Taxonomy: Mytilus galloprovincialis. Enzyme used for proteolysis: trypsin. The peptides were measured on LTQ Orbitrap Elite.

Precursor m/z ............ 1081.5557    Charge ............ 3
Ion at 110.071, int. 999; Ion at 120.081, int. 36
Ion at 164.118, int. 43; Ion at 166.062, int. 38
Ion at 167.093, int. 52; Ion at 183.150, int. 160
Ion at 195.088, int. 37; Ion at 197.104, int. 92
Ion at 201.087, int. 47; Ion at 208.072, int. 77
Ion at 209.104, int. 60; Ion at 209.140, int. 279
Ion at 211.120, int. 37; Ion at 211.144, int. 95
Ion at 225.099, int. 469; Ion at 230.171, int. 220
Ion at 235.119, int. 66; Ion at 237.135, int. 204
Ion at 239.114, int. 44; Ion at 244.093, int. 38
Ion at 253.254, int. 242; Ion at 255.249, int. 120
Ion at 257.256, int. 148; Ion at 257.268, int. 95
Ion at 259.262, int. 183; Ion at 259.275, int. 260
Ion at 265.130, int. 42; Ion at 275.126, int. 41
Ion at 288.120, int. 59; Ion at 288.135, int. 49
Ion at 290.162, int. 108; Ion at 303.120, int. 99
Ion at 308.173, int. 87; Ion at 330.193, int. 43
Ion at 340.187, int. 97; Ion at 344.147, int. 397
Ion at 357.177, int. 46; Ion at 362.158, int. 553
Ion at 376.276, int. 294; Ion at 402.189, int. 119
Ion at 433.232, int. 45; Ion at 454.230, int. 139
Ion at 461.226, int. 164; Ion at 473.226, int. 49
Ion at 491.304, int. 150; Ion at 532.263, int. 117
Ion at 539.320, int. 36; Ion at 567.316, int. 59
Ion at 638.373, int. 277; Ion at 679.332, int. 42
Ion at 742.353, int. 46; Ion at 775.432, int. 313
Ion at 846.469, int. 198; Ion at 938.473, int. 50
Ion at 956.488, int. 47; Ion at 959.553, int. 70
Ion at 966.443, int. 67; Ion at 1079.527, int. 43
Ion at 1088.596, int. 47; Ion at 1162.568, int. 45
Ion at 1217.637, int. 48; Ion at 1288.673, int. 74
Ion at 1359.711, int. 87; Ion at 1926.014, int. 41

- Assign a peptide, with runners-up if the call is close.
  SHHVAFSAELTHPIENIAAEEIAHFDK[TMT6plex], 99%

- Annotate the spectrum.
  {"imm(H)": 110.071, "imm(F)": 120.081, "internal PI-CO": 183.150, "a(2)": 197.104, "internal AE": 201.087, "internal AH": 209.104, "internal HV-CO": 209.140, "internal TH-CO": 211.120, "internal PI": 211.144, "b(2)": 225.099, "intact tag": 230.171, "internal HP": 235.119, "internal HV": 237.135, "internal TH": 239.114, "internal EN": 244.093, "internal HH": 275.126, "internal SAE": 288.120, "internal HVA": 308.173, "internal PIE": 340.187, "b(3)-H2O": 344.147, "internal IEN": 357.177, "b(3)": 362.158, "y(1)": 376.276, "a(4)": 433.232, "internal PIEN": 454.230, "b(4)": 461.226, "y(2)": 491.304, "b(5)": 532.263, "internal PIENI": 567.316, "y(3)": 638.373, "b(6)": 679.332, "y(4)": 775.432, "y(5)": 846.469, "y(6)": 959.553, "b(9)": 966.443, "b(10)": 1079.527, "y(7)": 1088.596, "b(11)-H2O": 1162.568, "y(8)": 1217.637, "y(9)": 1288.673, "y(10)": 1359.711, "y(15)": 1926.014}

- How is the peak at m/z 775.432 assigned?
  The annotation at m/z 775.432 is y(4), which stands for the last 4 residues (HFDK), charge 1+.